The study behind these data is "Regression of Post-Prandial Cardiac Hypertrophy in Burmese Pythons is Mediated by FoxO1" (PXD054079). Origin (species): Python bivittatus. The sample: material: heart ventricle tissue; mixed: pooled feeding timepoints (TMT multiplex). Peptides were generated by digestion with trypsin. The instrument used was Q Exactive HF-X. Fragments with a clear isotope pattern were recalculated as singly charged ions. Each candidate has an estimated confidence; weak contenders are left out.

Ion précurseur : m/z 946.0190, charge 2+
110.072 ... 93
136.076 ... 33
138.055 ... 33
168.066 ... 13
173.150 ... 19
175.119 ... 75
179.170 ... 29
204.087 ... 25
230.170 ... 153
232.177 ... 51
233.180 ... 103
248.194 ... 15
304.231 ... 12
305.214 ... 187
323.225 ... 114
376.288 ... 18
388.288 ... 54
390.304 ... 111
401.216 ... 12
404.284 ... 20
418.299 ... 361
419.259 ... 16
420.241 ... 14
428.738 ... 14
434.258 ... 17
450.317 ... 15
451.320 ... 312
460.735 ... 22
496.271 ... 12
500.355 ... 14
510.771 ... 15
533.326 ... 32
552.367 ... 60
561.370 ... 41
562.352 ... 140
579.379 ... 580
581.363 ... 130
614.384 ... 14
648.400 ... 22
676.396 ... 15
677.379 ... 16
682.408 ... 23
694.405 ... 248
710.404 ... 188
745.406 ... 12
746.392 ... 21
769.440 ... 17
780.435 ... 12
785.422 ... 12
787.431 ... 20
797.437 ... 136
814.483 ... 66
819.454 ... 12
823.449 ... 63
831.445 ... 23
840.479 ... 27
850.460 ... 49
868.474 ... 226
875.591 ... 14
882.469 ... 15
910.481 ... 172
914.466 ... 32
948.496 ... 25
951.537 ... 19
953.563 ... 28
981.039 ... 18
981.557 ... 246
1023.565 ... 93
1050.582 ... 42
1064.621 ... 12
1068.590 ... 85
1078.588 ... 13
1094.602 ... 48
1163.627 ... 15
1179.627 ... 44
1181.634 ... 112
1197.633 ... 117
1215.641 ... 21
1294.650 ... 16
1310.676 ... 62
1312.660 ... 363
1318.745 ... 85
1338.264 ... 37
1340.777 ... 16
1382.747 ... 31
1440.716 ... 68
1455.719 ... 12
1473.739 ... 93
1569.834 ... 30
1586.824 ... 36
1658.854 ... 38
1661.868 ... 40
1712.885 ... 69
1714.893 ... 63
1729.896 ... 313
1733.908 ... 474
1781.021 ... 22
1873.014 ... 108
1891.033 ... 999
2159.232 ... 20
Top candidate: (tmtpro)-LYESALSEN(deam)QK(tmtpro)
ID confidence: almost certain, 99%
Next best: none
PTMs: a TMTpro tag on the N-terminus, deamidation on N9 and a TMTpro tag on K11; Formula: C71[13C]14H137N15[15N]4O28; Calculated mass: 1890.0232 Da; Mass error: +0.2 ppm; Share of listed intensity explained: 66%; Protein: Protein phosphatase 1 regulatory subunit (PPP1R12B, A0A9F5N2M2); Protein positions: 938-948; Neutral mass: 1890.023 Da; Order taken from the database: none
What each peak is:
136.076: immonium Y
305.214: whole tag
390.304: a1+
418.299: b1+
451.320: y1+
561.370: y2-H2O+
562.352: y2-NH3+
579.379: y2+
581.363: b2+
676.396: y3-H2O+
677.379: y3-NH3+
682.408: a3+
694.405: y3+
710.404: b3+
769.440: a4+
797.437: b4+
823.449: y4+
840.479: a5+
850.460: b5-H2O+
868.474: b5+
910.481: y5+
953.563: a6+
981.557: b6+
1023.565: y6+
1050.582: b7-H2O+
1068.590: b7+
1094.602: y7+
1163.627: y8-H2O+
1179.627: b8-H2O+
1181.634: y8+
1197.633: b8+
1294.650: b9-H2O+
1310.676: y9+
1312.660: b9+
1440.716: b10+
1455.719: y10-H2O+
1473.739: y10+
1891.033: parent+